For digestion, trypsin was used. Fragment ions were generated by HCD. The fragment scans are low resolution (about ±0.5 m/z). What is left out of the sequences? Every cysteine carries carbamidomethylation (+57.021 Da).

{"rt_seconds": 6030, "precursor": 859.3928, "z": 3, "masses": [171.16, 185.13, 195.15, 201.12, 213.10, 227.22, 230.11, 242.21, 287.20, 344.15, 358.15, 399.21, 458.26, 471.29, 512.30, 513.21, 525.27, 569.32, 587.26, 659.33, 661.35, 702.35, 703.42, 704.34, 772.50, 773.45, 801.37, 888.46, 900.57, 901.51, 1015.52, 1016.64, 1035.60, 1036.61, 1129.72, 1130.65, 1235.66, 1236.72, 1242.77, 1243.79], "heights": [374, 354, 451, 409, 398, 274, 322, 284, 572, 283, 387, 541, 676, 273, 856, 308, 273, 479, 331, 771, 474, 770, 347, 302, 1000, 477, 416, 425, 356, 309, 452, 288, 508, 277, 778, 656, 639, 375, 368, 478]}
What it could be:
  DPEGLFLQDNIVAEFSVDENGHM: almost certain
Modifications: none | Precursor mass error: +1.1 ppm | Cleavages seen: 18 of 22 | Precursor neutral mass: 2575.157 Da | Specificity: one end was not made by the enzyme | Order not shown by the fragments: D1-P2, E3-G4, A13-E14, H22-M23
Annotation:
185.13 → a2
195.15 → b2-H2O
213.10 → b2
287.20 → y2
344.15 → y3
399.21 → b4
458.26 → y4
512.30 → b5
513.21 → b5 M+1
587.26 → y5
659.33 → b6
702.35 → y6
703.42 → y6 M+1
772.50 → b7
773.45 → b7 M+1
801.37 → y7
888.46 → y8
900.57 → b8
1015.52 → b9
1016.64 → b9 M+1
1035.60 → y9
1036.61 → y9 M+1
1129.72 → b10
1130.65 → b10 M+1
1235.66 → y11
1236.72 → y11 M+1
1242.77 → b11